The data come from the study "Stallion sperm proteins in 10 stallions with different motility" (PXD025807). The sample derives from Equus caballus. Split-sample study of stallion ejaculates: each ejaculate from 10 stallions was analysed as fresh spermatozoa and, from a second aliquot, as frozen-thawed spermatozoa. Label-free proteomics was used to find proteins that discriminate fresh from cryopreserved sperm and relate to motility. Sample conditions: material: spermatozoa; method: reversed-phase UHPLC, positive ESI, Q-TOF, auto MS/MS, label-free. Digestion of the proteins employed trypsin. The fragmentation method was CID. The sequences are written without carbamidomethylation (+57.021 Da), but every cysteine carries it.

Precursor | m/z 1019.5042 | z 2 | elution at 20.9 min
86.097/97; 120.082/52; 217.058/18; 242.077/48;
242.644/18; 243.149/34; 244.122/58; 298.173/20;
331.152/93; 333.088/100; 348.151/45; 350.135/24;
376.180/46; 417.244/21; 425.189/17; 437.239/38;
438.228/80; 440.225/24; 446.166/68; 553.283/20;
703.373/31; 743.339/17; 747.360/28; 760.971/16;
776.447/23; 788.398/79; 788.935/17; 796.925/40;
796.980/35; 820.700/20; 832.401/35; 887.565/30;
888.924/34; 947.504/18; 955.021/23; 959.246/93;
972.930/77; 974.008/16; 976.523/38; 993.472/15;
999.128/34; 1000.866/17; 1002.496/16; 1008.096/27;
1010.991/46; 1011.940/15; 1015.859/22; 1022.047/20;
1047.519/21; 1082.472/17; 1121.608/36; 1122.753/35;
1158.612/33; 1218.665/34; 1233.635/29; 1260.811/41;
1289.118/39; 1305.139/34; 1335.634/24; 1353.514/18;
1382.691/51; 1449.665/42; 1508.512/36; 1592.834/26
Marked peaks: 703.373 is y7+; 1158.612 is y11+; 1382.691 is y13+ +SH; 1592.834 is y15+ +PL; 796.925 is y15++; 333.088 is b3+ +DCG; 446.166 is b4+ +I; 743.339 is b7+ +PLS; 993.472 is b9+ +HL; 1335.634 is b12+ +QVD; 1449.665 is b14+ +GG; 832.401 is b16++ +LT; 788.398 is y15-NH3++; 1010.991 is p-NH3++; 298.173 is int PLS; 86.097 is L/I immonium
Likeliest peptide: DCGIPLSHLQVDGGLTNNK
Est. probability: 0.99
Modifications: only the fixed ones; Elemental formula: C85H140N26O30S; Monoisotopic mass: 2036.9949 Da; Precursor mass error: -0.5 ppm; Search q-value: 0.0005; Protein's organism: Equus caballus; Measured neutral mass: 2036.994 Da; Stretches of unproven order: D1-G3, P5-L6, Q10-D12, L15-T16, N17-K19